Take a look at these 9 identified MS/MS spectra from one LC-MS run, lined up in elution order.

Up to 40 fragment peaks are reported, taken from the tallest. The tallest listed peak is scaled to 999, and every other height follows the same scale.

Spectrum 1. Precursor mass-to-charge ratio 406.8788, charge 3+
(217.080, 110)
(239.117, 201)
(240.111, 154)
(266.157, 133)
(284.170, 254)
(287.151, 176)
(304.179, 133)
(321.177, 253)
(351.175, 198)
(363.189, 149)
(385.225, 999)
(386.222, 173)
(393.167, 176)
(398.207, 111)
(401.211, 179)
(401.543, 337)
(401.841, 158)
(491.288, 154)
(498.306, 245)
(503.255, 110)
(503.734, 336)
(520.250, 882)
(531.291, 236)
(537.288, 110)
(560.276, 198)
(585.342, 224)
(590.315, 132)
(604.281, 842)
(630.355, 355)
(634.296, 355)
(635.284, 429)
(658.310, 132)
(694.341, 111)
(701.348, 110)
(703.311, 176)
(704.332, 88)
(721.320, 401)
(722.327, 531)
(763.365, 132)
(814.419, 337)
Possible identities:
1) FRTDNSITHK (almost certain)
Modifications: none
Elemental formula: C52H83N17O17
Calculated mass: 1217.6153 Da
Error: -0.6 ppm
Residues the ladder does not order: F1-R2, H9-K10
Fragment ions: 239.117 int TH | 284.170 y2 | 287.151 b2-NH3 | 304.179 b2 | 385.225 y3 | 401.211 precursor-NH3+++ | 498.306 y4 | 520.250 b4 | 585.342 y5 | 634.296 b5 | 703.311 b6-H2O | 721.320 b6 | 814.419 y7

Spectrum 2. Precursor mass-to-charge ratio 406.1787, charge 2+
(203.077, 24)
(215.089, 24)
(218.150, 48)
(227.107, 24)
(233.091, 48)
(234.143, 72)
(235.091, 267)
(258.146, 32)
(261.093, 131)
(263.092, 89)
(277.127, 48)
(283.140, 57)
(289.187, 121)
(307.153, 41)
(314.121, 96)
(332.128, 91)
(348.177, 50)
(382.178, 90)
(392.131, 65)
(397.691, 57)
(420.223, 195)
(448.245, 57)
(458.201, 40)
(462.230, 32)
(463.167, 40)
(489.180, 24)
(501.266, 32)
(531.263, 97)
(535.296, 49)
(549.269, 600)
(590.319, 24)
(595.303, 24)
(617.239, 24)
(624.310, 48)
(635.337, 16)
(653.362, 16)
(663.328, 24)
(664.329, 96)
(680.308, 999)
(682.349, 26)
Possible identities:
1) MMEMAAK (almost certain)
Modifications: none
Elemental formula: C32H58N8O10S3
Calculated mass: 810.3438 Da
Error: -1.2 ppm
Residues the ladder does not order: A6-K7
Fragment ions: 218.150 y2 | 235.091 a2 | 263.092 b2 | 289.187 y3 | 332.128 int EMA | 392.131 b3 | 420.223 y4 | 463.167 int MEMA | 531.263 y5-H2O | 549.269 y5 | 680.308 y6

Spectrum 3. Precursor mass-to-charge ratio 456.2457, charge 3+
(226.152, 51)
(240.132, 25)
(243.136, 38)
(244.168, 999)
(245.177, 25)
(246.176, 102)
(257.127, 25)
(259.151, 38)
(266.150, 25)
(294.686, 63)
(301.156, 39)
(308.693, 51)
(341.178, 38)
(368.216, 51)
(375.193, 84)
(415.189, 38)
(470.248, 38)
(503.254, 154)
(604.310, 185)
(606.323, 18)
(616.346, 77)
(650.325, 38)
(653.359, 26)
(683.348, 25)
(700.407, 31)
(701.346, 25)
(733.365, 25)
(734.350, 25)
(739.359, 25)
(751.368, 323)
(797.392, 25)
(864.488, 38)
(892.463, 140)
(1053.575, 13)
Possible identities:
1) HKGPPVFTQAER (highly likely)
Modifications: none
Elemental formula: C61H95N19O17
Calculated mass: 1365.7153 Da
Error: -0.0 ppm
Residues the ladder does not order: H1-P5, A10-R12
Fragment ions: 259.151 b5++ | 375.193 y3 | 503.254 y4 | 604.310 y5 | 606.323 y11-H2O++ | 616.346 b6 | 733.365 y6-H2O | 734.350 y6-NH3 | 751.368 y6 | 864.488 b8

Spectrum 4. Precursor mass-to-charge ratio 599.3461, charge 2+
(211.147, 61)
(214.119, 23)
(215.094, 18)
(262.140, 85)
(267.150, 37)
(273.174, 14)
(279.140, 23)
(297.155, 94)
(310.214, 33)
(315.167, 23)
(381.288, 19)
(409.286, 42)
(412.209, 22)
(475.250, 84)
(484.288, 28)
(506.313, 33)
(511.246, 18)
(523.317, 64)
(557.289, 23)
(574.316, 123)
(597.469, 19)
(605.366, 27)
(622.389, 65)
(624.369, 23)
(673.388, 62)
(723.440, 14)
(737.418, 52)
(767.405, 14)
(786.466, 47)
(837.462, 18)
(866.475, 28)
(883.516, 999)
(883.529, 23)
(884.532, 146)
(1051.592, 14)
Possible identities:
1) [Acetyl]-SGKPLVVNVDK (almost certain)
Modifications: acetylation on the N-terminus
Elemental formula: C53H92N14O17
Calculated mass: 1196.6765 Da
Error: +1.0 ppm
Protein match: 3-hydroxyanthranilate 3,4-dioxygenase (HAAO, A0A060YRD0)
Residues the ladder does not order: S1-G2, N8-V9, D10-K11
Fragment ions: 262.140 y2 | 297.155 b3-H2O | 310.214 int PLV | 315.167 b3 | 475.250 y4 | 506.313 y9++ | 557.289 y5-NH3 | 574.316 y5 | 622.389 int PLVVNV | 624.369 b6 | 673.388 y6 | 723.440 b7 | 786.466 y7 | 883.529 y8

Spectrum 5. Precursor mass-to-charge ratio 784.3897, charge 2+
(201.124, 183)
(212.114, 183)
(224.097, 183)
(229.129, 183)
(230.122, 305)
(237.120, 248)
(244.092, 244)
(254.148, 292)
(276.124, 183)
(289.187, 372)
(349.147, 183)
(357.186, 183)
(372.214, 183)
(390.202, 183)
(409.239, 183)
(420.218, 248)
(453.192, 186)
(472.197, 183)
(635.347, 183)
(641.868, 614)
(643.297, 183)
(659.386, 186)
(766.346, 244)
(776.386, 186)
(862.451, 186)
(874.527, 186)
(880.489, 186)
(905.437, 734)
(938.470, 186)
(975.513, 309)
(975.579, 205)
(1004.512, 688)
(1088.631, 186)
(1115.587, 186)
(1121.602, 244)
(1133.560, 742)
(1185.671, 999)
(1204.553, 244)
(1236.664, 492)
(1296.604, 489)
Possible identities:
1) LGTYEVEDQIMAAK (highly likely)
Modifications: none
Elemental formula: C68H110N16O24S
Calculated mass: 1566.7600 Da
Error: +3.1 ppm
Residues the ladder does not order: L1-T3, D8-M11, A12-K14
Fragment ions: 201.124 y2-NH3 | 254.148 b3-H2O | 289.187 y3 | 776.386 y7 | 905.437 y8 | 1004.512 y9 | 1133.560 y10 | 1296.604 y11

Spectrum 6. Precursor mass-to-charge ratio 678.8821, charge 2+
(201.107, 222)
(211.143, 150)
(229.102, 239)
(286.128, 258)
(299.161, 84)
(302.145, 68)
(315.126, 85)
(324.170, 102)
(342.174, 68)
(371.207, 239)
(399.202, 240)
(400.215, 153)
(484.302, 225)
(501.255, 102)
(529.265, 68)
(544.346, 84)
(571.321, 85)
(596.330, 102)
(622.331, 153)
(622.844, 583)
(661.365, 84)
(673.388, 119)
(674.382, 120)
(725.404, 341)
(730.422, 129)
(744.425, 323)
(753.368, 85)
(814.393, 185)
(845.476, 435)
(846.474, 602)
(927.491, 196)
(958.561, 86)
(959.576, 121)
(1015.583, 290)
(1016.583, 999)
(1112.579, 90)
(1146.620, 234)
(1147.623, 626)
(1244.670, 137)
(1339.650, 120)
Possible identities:
1) IPMGITAENLAVK (almost certain)
Modifications: none
Elemental formula: C60H105N15O18S
Calculated mass: 1355.7483 Da
Error: +1.0 ppm
Residues the ladder does not order: N9-K13
Fragment ions: 211.143 b2 | 324.170 b3-H2O | 399.202 b4 | 544.346 y5 | 622.331 y12++ | 673.388 y6 | 744.425 y7 | 845.476 y8 | 958.561 y9 | 1015.583 y10 | 1146.620 y11

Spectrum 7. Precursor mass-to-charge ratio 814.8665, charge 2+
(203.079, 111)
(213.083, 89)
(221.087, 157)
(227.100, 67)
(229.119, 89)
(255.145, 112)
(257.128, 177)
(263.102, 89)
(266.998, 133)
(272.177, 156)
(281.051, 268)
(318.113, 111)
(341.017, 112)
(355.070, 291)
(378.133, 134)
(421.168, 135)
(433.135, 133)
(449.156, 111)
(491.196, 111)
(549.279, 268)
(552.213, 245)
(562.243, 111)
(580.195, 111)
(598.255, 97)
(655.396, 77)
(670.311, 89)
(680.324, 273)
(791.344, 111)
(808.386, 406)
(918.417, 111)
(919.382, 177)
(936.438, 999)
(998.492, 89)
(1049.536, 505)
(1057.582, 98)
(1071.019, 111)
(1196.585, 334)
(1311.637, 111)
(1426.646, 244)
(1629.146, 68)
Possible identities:
1) MADDFIQQMNYPR (almost certain)
Modifications: none
Elemental formula: C70H105N19O22S2
Calculated mass: 1627.7123 Da
Error: +3.8 ppm
Protein match: Macrophage-capping protein (LOC110531827, A0A8C7P5M9)
Residues the ladder does not order: M1-A2, N10-Y11, P12-R13
Fragment ions: 255.145 y2-NH3 | 263.102 int DF | 272.177 y2 | 318.113 b3 | 378.133 int DDF | 433.135 b4 | 549.279 y4 | 680.324 y5 | 791.344 y6-NH3 | 808.386 y6 | 936.438 y7 | 1049.536 y8 | 1196.585 y9 | 1311.637 y10 | 1426.646 y11

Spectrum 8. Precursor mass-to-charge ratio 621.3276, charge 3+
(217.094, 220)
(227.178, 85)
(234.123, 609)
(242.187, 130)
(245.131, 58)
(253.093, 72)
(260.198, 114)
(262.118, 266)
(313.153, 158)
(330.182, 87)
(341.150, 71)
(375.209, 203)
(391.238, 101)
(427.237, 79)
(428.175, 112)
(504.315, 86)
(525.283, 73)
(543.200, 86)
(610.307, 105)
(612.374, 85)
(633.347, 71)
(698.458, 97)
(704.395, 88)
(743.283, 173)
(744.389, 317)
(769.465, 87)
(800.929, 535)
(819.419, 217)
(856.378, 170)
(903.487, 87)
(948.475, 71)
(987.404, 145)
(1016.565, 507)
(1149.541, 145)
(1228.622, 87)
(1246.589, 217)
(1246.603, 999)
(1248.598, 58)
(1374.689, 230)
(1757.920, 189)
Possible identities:
1) NFILKPGGSEDAELMLK (almost certain)
Modifications: none
Elemental formula: C83H136N20O26S
Calculated mass: 1860.9655 Da
Error: -2.4 ppm
Residues the ladder does not order: N1-F2, G7-S9, A12-E13, L16-K17
Fragment ions: 234.123 a2 | 242.187 y2-H2O | 245.131 int LM | 260.198 y2 | 262.118 b2 | 375.209 b3 | 391.238 y3 | 428.175 int PGGSE | 504.315 y4 | 543.200 int PGGSED | 704.395 y6 | 744.389 y14++ | 800.929 y15++ | 819.419 y7 | 948.475 y8 | 1149.541 y11 | 1246.603 y12 | 1374.689 y13

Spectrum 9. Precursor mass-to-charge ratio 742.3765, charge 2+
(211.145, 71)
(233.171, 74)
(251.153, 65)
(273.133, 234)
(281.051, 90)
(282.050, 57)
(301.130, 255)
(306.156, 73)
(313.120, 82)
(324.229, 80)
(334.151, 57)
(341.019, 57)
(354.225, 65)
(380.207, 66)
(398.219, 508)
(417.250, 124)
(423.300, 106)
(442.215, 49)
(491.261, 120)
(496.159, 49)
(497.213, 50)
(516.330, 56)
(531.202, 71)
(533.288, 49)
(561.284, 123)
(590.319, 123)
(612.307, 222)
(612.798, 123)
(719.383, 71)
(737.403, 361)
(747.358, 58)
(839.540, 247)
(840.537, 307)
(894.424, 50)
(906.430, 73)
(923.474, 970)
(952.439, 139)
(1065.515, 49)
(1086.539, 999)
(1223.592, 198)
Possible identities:
1) FLHYWFVTSQR (almost certain)
Modifications: none
Elemental formula: C73H98N18O16
Calculated mass: 1482.7408 Da
Error: -1.6 ppm
Residues the ladder does not order: F1-L2, T8-R11
Fragment ions: 251.153 int LH | 273.133 int HY-CO | 301.130 int HY | 380.207 b3-H2O | 398.219 b3 | 491.261 y4 | 533.288 a4 | 561.284 b4 | 590.319 y5 | 612.307 y9++ | 719.383 y6-H2O | 737.403 y6 | 747.358 b5 | 894.424 b6 | 906.430 y7-NH3 | 923.474 y7 | 1086.539 y8 | 1223.592 y9

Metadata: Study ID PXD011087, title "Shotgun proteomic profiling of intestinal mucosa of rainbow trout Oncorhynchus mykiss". Taxonomy: Oncorhynchus mykiss. Conditions of this sample: material: posterior intestinal mucosa; treatment: Yersinia ruckeri biotype 2 (A7959-11) bath exposure; time: 3 days post exposure; extract: FASP tryptic digest. The protease here was trypsin. Mass spectrometer: TripleTOF 5600.